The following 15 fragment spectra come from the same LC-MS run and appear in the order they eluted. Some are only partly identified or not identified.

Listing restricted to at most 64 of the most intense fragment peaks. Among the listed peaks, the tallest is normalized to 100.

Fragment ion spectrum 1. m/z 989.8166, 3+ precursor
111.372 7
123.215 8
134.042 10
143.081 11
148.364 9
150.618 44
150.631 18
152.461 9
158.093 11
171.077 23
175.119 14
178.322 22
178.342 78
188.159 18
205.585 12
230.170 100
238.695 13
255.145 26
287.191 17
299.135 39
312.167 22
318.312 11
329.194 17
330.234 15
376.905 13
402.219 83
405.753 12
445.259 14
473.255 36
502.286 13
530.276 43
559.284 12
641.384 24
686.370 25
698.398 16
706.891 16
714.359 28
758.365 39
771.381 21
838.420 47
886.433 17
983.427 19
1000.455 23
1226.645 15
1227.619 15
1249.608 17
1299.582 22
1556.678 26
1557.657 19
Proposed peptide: [TMT6plex]-GDAGP[Oxidation]AGPK[TMT6plex]GEP[Oxidation]GSP[Oxidation]GENGAP[Oxidation]GQMGPR
Reliability: 0.70
Competing matches: none of these [0.30]
Peak labels:
int. GP[Oxidation]-CO	143.081
y1-NH3	158.093
int. GP[Oxidation]	171.077
y1	175.119
tag ion	230.170
y2-NH3	255.145
b1	287.191
int. P[Oxidation]GQ	299.135
y3-NH3	312.167
y3	329.194
b2	402.219
a3	445.259
b3	473.255
a4	502.286
b4	530.276
int. PK[TMT6plex]GE	641.384
a6	686.370
b6	714.359
y7	758.365
b7	771.381
y9	886.433
y10-NH3	983.427
y10	1000.455
y13	1299.582
y16	1556.678

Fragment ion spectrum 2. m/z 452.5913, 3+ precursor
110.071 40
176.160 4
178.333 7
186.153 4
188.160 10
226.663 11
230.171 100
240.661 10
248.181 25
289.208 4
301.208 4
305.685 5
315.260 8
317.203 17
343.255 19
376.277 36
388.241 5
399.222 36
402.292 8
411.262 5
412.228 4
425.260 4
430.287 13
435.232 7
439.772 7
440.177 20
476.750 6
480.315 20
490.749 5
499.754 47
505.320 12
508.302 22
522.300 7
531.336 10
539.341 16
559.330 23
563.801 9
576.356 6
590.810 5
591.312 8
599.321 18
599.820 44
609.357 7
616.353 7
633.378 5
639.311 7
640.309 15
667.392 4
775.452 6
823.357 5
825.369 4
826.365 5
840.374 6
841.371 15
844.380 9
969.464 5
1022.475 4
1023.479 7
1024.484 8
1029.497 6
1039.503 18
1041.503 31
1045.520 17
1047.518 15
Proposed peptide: unassigned

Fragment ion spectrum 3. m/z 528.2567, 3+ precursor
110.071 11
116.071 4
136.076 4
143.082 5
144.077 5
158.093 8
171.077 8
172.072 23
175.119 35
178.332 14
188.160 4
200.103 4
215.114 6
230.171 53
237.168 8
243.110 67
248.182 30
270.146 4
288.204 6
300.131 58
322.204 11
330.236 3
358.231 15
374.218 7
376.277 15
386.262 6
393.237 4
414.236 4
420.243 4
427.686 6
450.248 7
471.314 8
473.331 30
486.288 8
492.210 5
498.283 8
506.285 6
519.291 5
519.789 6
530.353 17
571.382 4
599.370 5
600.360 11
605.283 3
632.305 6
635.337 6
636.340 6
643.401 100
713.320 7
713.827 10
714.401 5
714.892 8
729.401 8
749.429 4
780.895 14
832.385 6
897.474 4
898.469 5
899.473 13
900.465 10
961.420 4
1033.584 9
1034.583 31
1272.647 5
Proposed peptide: [TMT6plex]-QLEEAEEEAQR with a sodium ion in place of a proton (+21.982 Da) (unlocalised)
Reliability: 0.40
Competing matches: none of these [0.60]
Peak labels:
y1-NH3	158.093
y1	175.119
tag ion	230.171
a1	330.236
b1	358.231
y3	374.218
y7++	427.686
b2	471.314
y8++	492.210
b3	600.360
b4	729.401

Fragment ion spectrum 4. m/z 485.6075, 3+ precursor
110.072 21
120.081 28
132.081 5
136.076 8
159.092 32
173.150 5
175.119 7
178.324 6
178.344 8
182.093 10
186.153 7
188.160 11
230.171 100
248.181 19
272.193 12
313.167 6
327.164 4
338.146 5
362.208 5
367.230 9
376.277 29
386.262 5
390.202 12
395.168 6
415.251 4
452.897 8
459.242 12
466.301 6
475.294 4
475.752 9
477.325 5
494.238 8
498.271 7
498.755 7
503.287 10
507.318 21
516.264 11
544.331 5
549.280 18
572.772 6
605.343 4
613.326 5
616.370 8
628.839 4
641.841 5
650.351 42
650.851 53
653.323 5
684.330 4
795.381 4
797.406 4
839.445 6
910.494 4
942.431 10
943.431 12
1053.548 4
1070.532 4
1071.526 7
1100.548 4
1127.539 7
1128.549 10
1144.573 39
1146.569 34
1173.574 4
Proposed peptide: [TMT6plex]-C[Carbamidomethyl]IIPNETK[TMT6plex] with a sodium ion in place of a proton (+21.982 Da); the site is not settled
Reliability: 0.20
Competing matches: [TMT6plex]-C[Carbamidomethyl]LIPNETK[TMT6plex] with a sodium ion in place of a proton (+21.982 Da) (unlocalised) [0.20]; none of these [0.60]
Mass alone cannot separate the I and L versions.
Peak labels for the leading candidate:
tag ion	230.171
a1	362.208
y1	376.277
b1	390.202
a2	475.294
y2	477.325
b2	503.287
b3	616.370
y5	839.445

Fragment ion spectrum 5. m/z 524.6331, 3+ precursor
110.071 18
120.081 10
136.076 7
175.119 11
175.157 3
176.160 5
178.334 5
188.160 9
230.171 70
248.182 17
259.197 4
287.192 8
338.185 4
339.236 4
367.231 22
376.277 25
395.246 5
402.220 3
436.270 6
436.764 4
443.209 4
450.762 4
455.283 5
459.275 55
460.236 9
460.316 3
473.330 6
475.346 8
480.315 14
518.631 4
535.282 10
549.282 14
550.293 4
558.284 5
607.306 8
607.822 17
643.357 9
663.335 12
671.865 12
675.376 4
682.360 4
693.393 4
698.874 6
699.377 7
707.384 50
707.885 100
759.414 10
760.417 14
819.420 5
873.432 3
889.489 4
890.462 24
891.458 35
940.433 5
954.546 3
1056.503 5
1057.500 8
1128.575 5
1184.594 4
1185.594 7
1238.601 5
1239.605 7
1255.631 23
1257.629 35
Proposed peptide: [TMT6plex]-GPAYGLSAEVK[TMT6plex], carrying a sodium ion in place of a proton (+21.982 Da) at an undetermined site
Reliability: 0.40
Competing matches: none of these [0.60]
Peak labels:
Imm-Y	136.076
tag ion	230.171
a1	259.197
b1	287.192
y1	376.277
b3	455.283
y2	475.346
precursor-H2O+++	518.631
y10++	643.357
y7	954.546

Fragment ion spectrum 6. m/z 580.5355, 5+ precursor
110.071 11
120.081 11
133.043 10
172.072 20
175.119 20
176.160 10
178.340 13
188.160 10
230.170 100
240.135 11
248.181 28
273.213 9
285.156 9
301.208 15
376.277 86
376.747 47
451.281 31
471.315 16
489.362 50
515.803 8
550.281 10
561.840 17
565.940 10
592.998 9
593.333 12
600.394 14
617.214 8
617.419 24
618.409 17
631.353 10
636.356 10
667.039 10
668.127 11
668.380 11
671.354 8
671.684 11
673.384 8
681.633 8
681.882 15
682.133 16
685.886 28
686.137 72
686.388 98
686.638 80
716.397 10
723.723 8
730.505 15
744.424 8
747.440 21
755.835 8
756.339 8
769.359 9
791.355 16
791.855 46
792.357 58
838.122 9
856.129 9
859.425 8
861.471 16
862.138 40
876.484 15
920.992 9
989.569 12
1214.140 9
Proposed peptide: [TMT6plex]-AQK[TMT6plex]DEEK[TMT6plex]MEIQEIQLK[TMT6plex] plus a sodium ion in place of a proton (+21.982 Da), site not determined
Reliability: 0.90
Competing matches: nothing close
Species: Homo sapiens
Peak labels:
tag ion	230.170
a1	273.213
b1	301.208
y1	376.277
b4++	451.281
y2	489.362
b5++	515.803
y7++	561.840
b9+++	592.998
b9+++ 13C	593.333
y3-NH3	600.394
y3	617.419
b11+++	673.384
b12+++	723.723
y4	730.505

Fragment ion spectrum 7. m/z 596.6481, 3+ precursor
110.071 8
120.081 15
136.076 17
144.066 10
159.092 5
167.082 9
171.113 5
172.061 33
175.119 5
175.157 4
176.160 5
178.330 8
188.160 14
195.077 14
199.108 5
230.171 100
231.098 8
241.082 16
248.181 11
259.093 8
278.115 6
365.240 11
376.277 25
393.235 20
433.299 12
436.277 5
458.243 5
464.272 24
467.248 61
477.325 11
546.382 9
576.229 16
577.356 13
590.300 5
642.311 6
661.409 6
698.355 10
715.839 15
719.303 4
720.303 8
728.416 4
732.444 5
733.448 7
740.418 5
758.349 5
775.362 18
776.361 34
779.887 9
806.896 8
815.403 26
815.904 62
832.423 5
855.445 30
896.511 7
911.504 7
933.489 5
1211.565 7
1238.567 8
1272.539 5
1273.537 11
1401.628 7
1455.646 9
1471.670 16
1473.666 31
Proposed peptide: [TMT6plex]-YALYDASFETK[TMT6plex] and a sodium ion in place of a proton (+21.982 Da), position not fixed by the fragments
Reliability: 0.90
Competing matches: nothing close
Species: Homo sapiens
Peak labels:
Imm-F	120.081
Imm-Y	136.076
tag ion	230.171
a1	365.240
y1	376.277
b1	393.235
a2	436.277
y6-H2O++	458.243
b2	464.272
y6++	467.248
y2	477.325
b3	577.356
y10++	698.355
b4	740.418
b5	855.445
y6	933.489

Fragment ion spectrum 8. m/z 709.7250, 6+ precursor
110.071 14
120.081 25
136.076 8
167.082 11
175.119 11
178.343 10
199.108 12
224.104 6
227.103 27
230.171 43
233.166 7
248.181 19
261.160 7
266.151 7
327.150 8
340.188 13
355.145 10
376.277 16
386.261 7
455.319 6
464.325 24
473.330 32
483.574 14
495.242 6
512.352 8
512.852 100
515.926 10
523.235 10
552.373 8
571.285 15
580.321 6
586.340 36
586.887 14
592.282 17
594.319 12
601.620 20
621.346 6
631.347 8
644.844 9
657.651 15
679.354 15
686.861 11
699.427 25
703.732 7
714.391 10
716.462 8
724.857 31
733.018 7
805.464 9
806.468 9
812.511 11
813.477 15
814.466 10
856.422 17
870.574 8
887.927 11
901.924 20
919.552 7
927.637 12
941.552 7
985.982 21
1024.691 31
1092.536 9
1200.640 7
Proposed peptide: [TMT6plex]-SC[Carbamidomethyl]DK[TMT6plex]THTC[Carbamidomethyl]PPC[Carbamidomethyl]PAPELLGGPSVFLFPPK[TMT6plex]PK[TMT6plex] with an M+2 precursor
Reliability: 0.90
Competing matches: nothing close
Theoretical neutral mass: 4250.2866 Da
Peak labels:
Imm-H	110.071
Imm-F	120.081
int. PE-CO	199.108
int. PE	227.103
tag ion	230.171
int. FL-CO	233.166
int. FL	261.160
int. PAP	266.151
int. PEL	340.188
int. C[Carbamidomethyl]PP	355.145
y1	376.277
y2-H2O	455.319
y4++	464.325
y2	473.330
b8+++	483.574
y5++	512.852
b9+++	515.926
int. PPC[Carbamidomethyl]PA	523.235
int. PPK[TMT6plex]	552.373
b6++	594.319
b11+++	601.620
b7++	644.844
b13+++	657.651
y8++	716.462
b8++	724.857
b15+++	733.018
b11++	901.924
y4	927.637
y5	1024.691

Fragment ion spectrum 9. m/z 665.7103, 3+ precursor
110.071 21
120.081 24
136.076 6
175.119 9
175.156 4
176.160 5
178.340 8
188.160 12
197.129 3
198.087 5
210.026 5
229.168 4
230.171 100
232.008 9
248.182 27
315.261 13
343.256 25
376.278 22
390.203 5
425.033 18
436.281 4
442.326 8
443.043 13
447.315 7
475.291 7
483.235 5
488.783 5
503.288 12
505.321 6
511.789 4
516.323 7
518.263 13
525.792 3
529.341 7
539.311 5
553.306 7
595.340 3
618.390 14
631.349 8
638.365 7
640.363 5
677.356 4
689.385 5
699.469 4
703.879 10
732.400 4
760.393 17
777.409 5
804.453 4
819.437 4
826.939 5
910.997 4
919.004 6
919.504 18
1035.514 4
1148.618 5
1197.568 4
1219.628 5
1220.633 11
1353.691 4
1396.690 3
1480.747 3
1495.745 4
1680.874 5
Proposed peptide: [TMT6plex]-LVSIGAEEIVDGNAK[TMT6plex] + a sodium ion in place of a proton (+21.982 Da) (site open)
Reliability: 0.40
Competing matches: none of these [0.60]
Peak labels:
tag ion	230.171
a1	315.261
b1	343.256
y1	376.278
b2	442.326
y2	447.315
b5	699.469
y13++	777.409
y14++	826.939
y11	1353.691

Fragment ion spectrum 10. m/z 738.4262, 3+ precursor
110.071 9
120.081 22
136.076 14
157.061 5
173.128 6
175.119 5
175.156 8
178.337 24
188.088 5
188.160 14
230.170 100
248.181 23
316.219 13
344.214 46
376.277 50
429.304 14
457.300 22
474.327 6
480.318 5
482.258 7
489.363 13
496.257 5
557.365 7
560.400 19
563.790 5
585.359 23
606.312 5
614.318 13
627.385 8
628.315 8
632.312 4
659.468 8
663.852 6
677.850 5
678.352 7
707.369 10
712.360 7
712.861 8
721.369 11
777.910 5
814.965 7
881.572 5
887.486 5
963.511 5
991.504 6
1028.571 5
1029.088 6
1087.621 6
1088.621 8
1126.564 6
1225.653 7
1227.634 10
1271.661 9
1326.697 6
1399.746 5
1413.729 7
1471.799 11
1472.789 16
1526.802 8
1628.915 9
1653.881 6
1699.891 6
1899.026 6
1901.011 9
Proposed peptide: [TMT6plex]-NLQPASEYTVSLVAIK[TMT6plex] plus a sodium ion in place of a proton (+21.982 Da), site not determined
Reliability: 0.90
Competing matches: nothing close
Species: Homo sapiens
Peak labels:
Imm-Y	136.076
tag ion	230.170
a1	316.219
b1	344.214
y1	376.277
a2	429.304
b2	457.300
y2	489.363
a3	557.365
y3	560.400
b3	585.359
y4	659.468
y13++	814.965
a7	963.511
b7	991.504
y13	1628.915
b13	1653.881

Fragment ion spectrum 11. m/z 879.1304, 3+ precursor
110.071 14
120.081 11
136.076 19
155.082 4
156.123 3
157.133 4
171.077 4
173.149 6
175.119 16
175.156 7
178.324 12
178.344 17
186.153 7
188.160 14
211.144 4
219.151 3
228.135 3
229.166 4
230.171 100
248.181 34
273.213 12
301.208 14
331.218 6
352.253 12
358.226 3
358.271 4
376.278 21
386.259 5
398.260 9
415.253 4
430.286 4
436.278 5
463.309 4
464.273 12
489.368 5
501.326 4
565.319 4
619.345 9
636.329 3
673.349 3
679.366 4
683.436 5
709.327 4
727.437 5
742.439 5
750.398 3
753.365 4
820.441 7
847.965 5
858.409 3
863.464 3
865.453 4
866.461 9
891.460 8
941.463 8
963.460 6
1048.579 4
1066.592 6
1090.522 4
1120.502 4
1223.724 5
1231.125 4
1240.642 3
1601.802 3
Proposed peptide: [TMT6plex]-AYTNFDAERDALNIETAIK[TMT6plex], carrying a sodium ion in place of a proton (+21.982 Da) at an undetermined site
Reliability: 0.40
Competing matches: none of these [0.60]
Peak labels:
Imm-F	120.081
Imm-Y	136.076
tag ion	230.171
a1	273.213
b1	301.208
y1	376.278
a2	436.278
b2	464.273
y2	489.368
b3	565.319
b4	679.366
y13++	847.965
b6	941.463
y9	1223.724

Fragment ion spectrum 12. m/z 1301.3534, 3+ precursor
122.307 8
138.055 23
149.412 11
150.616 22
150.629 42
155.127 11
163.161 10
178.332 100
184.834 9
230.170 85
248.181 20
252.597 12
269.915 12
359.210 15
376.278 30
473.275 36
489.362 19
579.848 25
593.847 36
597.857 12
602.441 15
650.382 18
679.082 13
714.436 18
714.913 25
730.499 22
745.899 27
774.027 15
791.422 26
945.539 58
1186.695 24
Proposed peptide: [TMT6plex]-EK[TMT6plex]NDLQLQ[Deamidated]VQAEAEGLADAEERC[Carbamidomethyl]DQLIK[TMT6plex]
Reliability: 0.60
Competing matches: [TMT6plex]-EK[TMT6plex]NDLQLQVQ[Deamidated]AEAEGLADAEERC[Carbamidomethyl]DQLIK[TMT6plex] [0.20]; [TMT6plex]-EK[TMT6plex]NDLQLQVQAEAEGLADAEERC[Carbamidomethyl]DQLIK[TMT6plex] with an M+1 precursor [0.10]
The extra dalton could be deamidation or an isotope peak.
Species: Homo sapiens
Peak labels for the leading candidate:
tag ion	230.170
b1	359.210
y1	376.278
b4++	473.275
y2	489.362
b6++	593.847
y3	602.441
b7++	650.382
b8++	714.913
y4	730.499
y10++	745.899
b4	945.539
b6	1186.695

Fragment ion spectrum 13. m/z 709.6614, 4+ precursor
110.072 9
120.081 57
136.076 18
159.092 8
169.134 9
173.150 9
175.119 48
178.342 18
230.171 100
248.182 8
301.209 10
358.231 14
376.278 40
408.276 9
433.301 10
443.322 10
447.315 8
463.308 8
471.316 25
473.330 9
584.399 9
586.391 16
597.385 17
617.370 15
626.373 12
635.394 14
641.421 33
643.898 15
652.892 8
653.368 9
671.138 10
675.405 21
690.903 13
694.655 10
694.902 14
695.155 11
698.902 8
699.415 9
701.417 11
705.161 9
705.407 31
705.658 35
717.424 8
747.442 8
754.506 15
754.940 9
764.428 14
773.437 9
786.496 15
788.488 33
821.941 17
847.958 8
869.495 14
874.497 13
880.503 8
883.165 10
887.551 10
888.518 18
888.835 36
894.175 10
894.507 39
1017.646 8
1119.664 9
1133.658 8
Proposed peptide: unknown

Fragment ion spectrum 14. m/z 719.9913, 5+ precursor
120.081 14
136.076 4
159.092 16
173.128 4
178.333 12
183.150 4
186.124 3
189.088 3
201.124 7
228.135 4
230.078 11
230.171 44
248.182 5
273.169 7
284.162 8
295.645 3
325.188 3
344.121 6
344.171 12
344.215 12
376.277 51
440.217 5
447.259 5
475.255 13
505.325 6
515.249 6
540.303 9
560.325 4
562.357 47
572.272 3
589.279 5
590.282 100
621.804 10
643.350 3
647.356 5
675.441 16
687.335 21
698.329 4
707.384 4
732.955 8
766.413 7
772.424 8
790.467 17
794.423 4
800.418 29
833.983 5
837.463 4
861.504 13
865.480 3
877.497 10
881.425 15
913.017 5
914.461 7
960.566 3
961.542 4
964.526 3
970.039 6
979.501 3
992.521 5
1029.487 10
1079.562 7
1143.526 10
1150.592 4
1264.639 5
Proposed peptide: [TMT6plex]-NMDPLNDNVTSLLNASSDK[TMT6plex]FVADLWK[TMT6plex] with an M+1 precursor
Reliability: 0.99
Competing matches: nothing close
Theoretical neutral mass: 3593.9008 Da | Species: Homo sapiens
Peak labels:
Imm-F	120.081
Imm-W	159.092
int. VT-CO	173.128
int. TS	189.088
int. VT	201.124
int. LN	228.135
int. ND	230.078
tag ion	230.171
y2-NH3++	273.169
int. PLN	325.188
int. NDN	344.121
b1	344.215
y1	376.277
int. DPLN	440.217
a2	447.259
b2	475.255
int. SDK[TMT6plex]	560.325
y2	562.357
b3-H2O	572.272
b3	590.282
int. SSDK[TMT6plex]	647.356
y3	675.441
b4	687.335
y8++	732.955
a5	772.424
y4	790.467
b5	800.418
y10++	833.983
y5	861.504
y11++	877.497
y12++	913.017
b6	914.461
y6	960.566
y13++	970.039
b7	1029.487
b8	1143.526

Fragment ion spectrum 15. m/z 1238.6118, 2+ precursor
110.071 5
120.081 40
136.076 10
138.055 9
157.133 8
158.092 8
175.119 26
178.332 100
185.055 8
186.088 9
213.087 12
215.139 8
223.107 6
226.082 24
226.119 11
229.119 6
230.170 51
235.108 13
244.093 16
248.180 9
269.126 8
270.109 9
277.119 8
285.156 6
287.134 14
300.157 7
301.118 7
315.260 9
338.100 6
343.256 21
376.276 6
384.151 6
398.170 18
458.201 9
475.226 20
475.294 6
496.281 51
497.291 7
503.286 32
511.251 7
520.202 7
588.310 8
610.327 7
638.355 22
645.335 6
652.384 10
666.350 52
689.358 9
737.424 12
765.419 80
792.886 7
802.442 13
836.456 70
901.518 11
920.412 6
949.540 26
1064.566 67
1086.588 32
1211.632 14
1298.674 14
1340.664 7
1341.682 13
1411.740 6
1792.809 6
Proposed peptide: [TMT6plex]-LC[Carbamidomethyl]YVALDFEQEMVRAAASSS
Reliability: 0.90
Competing matches: nothing close
Theoretical neutral mass: 2475.1977 Da | Species: Homo sapiens
Peak labels:
Imm-F	120.081
Imm-Y	136.076
int. LD	229.119
tag ion	230.170
int. FE	277.119
int. ALD	300.157
a1	315.260
b1	343.256
a2	475.294
b2	503.286
int. DFEQ	520.202
a3	638.355
b3	666.350
a4	737.424
b4	765.419
b5	836.456
b6	949.540
b7	1064.566
b8	1211.632

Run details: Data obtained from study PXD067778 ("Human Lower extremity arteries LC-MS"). Origin (species): Homo sapiens. The study screens proteins in lower extremity arteries from patients with type 2 diabetes and from non-diabetic controls to find therapeutic targets for diabetic vascular complications. Three diabetic and three control artery samples, obtained at amputation, were labelled with a 6-plex TMT and measured together in repeated injections. Recorded for this sample: material: lower extremity artery. Proteins were subjected to digestion with trypsin. Instrument used: TripleTOF 5600. Fragmentation used: HCD.